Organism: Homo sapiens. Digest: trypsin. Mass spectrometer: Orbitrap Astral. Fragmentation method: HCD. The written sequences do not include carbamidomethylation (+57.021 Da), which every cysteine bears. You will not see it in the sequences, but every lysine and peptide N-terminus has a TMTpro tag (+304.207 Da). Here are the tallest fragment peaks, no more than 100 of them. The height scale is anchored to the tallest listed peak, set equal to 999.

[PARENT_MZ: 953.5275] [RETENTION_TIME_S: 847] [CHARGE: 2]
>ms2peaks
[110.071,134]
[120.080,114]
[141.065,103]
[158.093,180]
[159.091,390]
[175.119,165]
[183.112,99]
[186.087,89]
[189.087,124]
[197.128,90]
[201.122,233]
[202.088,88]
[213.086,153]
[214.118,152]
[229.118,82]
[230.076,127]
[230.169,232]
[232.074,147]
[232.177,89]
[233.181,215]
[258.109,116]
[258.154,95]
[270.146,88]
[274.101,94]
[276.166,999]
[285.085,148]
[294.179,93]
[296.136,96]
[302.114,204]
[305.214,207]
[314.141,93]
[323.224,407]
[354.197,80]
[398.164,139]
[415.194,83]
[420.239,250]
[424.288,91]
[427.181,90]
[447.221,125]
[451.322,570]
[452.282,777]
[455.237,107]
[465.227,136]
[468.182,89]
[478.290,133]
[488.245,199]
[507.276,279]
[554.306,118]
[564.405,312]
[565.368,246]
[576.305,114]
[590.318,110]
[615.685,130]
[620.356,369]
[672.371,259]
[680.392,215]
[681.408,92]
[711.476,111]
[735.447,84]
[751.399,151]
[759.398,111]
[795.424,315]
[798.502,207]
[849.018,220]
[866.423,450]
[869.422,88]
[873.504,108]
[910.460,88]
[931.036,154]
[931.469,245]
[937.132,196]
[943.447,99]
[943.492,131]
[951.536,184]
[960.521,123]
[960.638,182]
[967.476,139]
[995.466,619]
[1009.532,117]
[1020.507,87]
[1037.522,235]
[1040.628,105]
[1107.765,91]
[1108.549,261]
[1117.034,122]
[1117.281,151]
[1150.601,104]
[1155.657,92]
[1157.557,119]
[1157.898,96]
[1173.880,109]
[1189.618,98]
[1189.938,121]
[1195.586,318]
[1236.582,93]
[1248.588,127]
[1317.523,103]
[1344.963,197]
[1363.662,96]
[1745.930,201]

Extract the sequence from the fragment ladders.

The precursor's neutral mass is 1905.040 Da, given m/z 953.5275 and charge 2+.

y ladder from the C-terminus, baseline water + proton = 19.018:
y1 451.322: +432.304 = K(+304.21)
y2 564.405: +113.083 = L/I
y3 711.476: +147.071 = F
y4 798.502: +87.026 = S
y6 1040.628: +242.126 = possibly E + L/I (order not shown)
y7 1155.657: +115.029 = D
The gap from the last y ion to the whole peptide (MH+) is 750.39, which corresponds to a gap (residues unknown)

Beginning at a proton (1.007), read the b ions from the N-terminus:
b1 420.239: +419.232 = D with the terminal +304.21
b2 507.276: +87.037 = S
b3 620.356: +113.080 = L/I
b4 751.399: +131.043 = M
b5 866.423: +115.024 = D
b6 995.466: +129.043 = E
b7 1108.549: +113.083 = L/I
b8 1195.586: +87.037 = S
Whole peptide (MH+, less water) minus the last b ion: 692.45 = a gap (residues unknown)

The peptide in the match is DSLMDEISFLK, at 1905.041 Da by calculation. These steps cannot tell L from I.

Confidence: very high, 99%
Assignments: imm(F) = 120.08; cleaved tag = 305.21; b1 = 420.24; y1 = 451.32; b2 = 507.28; y2 = 564.41; b3 = 620.36; y3 = 711.48; b4 = 751.40; y4 = 798.50; b5 = 866.42; a6 = 967.48; b6 = 995.47; y6 = 1040.63; b7 = 1108.55; y7 = 1155.66; b8 = 1195.59